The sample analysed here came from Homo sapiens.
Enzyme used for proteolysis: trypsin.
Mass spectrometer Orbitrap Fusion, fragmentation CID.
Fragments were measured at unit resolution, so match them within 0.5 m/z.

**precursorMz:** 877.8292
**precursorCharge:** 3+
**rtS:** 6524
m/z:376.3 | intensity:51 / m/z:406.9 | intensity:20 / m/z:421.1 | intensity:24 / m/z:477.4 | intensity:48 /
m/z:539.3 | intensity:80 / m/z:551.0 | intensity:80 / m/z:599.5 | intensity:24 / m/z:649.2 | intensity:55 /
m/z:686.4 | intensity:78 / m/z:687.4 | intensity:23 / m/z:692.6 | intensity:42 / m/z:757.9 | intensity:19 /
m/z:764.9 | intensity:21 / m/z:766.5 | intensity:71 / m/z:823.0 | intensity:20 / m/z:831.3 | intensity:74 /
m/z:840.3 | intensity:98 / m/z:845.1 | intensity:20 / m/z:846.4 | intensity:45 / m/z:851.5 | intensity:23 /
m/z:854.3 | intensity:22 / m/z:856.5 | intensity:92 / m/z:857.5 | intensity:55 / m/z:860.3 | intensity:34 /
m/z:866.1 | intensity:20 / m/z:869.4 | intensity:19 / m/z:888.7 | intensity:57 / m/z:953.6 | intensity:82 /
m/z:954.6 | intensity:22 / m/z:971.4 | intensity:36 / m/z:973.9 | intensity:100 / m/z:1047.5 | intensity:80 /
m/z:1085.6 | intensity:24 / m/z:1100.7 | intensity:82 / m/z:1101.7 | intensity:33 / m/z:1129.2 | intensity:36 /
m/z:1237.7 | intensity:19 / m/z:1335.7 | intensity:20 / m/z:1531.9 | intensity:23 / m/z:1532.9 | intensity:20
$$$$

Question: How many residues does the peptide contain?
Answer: It has 17 residues.

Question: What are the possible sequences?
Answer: (tmt)-RLNQVIFPVSYNDK(ac)FYK(tmt) (prob. 0.99)

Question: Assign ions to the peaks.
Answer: y1 (376.3), b5^2 (421.1), b6^2 (477.4), y2 (539.3), b7^2 (551.0), b8^2 (599.5), b9^2 (649.2), y3 (686.4), y3 iso1 (687.4), b10^2 (692.6), y10-NH3^2 or y10-H2O^2 (757.9), b11-H2O^2 (764.9), y10^2 (766.5), b12^2 (831.3), y11^2 (840.3), y4 (856.5), y4 iso1 (857.5), b13^2 (888.7), b6 (953.6), b6 iso1 (954.6), y5 (971.4), b14^2 (973.9), b15^2 (1047.5), y6 (1085.6), b7 (1100.7), b7 iso1 (1101.7), y8 (1335.7), y10 (1531.9), y10 iso1 (1532.9)

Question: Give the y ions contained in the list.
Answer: y1, y2, y3, y4, y5, y6, y8, y10 and y11.

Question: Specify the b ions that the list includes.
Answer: b5, b6, b7, b8, b9, b10, b12, b13, b14 and b15.